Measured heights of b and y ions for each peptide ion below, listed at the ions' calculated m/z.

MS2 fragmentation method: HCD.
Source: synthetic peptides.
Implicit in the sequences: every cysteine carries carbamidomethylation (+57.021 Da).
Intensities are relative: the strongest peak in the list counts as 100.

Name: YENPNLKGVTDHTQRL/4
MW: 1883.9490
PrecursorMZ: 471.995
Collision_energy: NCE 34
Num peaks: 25
132.102 13 y1
288.203 7 y2
293.113 30 b2
327.688 32 y5^2+
385.201 8 y6^2+
407.156 6 b3
416.262 27 y3
435.725 22 y7^2+
461.256 9 y12^3+
485.259 9 y8^2+
493.607 97 y13^3+
513.770 54 y9^2+
517.309 100 y4
531.622 17 y14^3+
574.636 2 y15^3+
577.817 59 y10^2+
634.359 23 y11^2+
654.368 32 y5
691.381 21 y12^2+
739.907 23 y13^2+
769.395 11 y6
870.443 20 y7
969.511 3 y8
1026.533 25 y9
1154.628 6 y10

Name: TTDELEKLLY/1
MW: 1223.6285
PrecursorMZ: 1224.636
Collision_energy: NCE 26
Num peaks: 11
447.172 7 b4
536.344 15 y4
560.256 12 b5
665.387 6 y5
689.299 22 b6
778.471 1 y6
817.394 20 b7
907.513 3 y7
930.478 100 b8
1022.540 1 y8
1043.562 93 b9

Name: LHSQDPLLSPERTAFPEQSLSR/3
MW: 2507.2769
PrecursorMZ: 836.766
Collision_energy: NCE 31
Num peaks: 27
175.119 8 y1
251.150 95 b2
338.182 12 b3
375.235 1 y3
408.714 1 y7^2+
466.241 2 b4
482.248 2 y8^2+
581.268 14 b5
590.326 6 y5
646.341 6 y11^2+
759.389 8 y13^2+
773.405 4 b14^2+
791.405 2 b7
802.905 10 y14^2+
816.421 8 y7
859.447 5 y15^2+
904.489 1 b8
915.989 3 y16^2+
963.489 2 y8
964.515 100 y17^2+
991.521 1 b9
1022.029 9 y18^2+
1034.526 2 y9
1086.058 14 y19^2+
1129.574 73 y20^2+
1135.574 4 y10
1198.104 1 y21^2+

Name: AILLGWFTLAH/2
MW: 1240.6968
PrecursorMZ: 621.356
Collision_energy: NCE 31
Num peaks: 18
156.077 24 y1
185.128 100 b2
227.114 23 y2
298.213 92 b3
340.198 14 y3
387.700 1 y6^2+
411.297 5 b4
441.246 21 y4
468.318 2 b5
472.753 3 y8^2+
529.295 3 y9^2+
588.314 29 y5
654.397 2 b6
774.393 16 y6
831.415 76 y7
902.513 2 b8
944.499 35 y8
1057.583 21 y9

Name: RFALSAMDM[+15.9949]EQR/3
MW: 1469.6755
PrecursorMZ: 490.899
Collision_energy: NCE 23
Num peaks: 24
175.119 7 y1
288.169 3 b5^2+
290.131 4 y4^2+
303.178 10 y2
323.687 4 b6^2+
347.645 16 y5^2+
375.214 10 b3
389.207 1 b7^2+
413.165 28 y6^2+
432.220 15 y3
446.721 2 b8^2+
448.684 7 y7^2+
488.298 21 b4
492.200 3 y8^2+
520.239 3 b9^2+
575.330 27 b5
579.255 21 y4
646.367 100 b6
694.282 74 y5
777.408 14 b7
825.323 25 y6
892.435 7 b8
896.360 6 y7
983.392 3 y8

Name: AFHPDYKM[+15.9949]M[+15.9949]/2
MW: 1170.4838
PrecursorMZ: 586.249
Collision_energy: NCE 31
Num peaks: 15
166.053 9 y1
219.113 2 b2
313.089 14 y2
356.172 100 b3
408.667 7 y6^2+
441.184 5 y3
477.196 29 y7^2+
503.726 2 b8^2+
568.251 4 b5
604.247 12 y4
719.274 5 y5
731.315 3 b6
816.327 67 y6
859.410 9 b7
953.386 2 y7

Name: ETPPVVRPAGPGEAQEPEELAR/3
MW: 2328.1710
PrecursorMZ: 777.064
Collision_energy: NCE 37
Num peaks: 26
175.119 16 y1
231.098 4 b2
246.156 5 y2
357.693 15 y6^2+
359.240 13 y3
488.283 17 y4
617.325 8 y5
663.320 2 y12^2+
679.857 1 b14^2+
714.378 90 y6
775.876 3 y15^2+
843.421 22 y7
853.926 6 y16^2+
903.461 13 y17^2+
952.995 14 y18^2+
971.479 13 y8
1001.521 100 y19^2+
1042.516 12 y9
1050.048 28 y20^2+
1101.605 1 b11
1171.559 2 y10
1228.580 3 y11
1325.633 2 y12
1358.706 1 b14
1382.655 1 y13
1550.745 7 y15

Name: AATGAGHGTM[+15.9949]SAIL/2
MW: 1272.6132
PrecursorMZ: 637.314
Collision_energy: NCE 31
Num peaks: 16
132.102 11 y1
143.081 11 b2
244.129 7 b3
245.186 42 y2
301.151 4 b4
372.188 3 b5
436.190 13 b10^2+
479.706 42 b11^2+
515.225 15 b12^2+
566.268 4 b7
571.767 3 b13^2+
724.337 6 b9
871.373 11 b10
958.405 17 b11
1029.442 100 b12
1142.526 13 b13

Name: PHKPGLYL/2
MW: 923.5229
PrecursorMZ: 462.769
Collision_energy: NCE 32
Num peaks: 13
132.102 26 y1
235.119 100 b2
295.165 45 y2
315.690 17 b6^2+
363.214 28 b3
397.221 19 b7^2+
414.242 56 y7^2+
517.288 5 b5
562.324 56 y5
630.372 23 b6
690.419 48 y6
793.436 7 b7
827.477 22 y7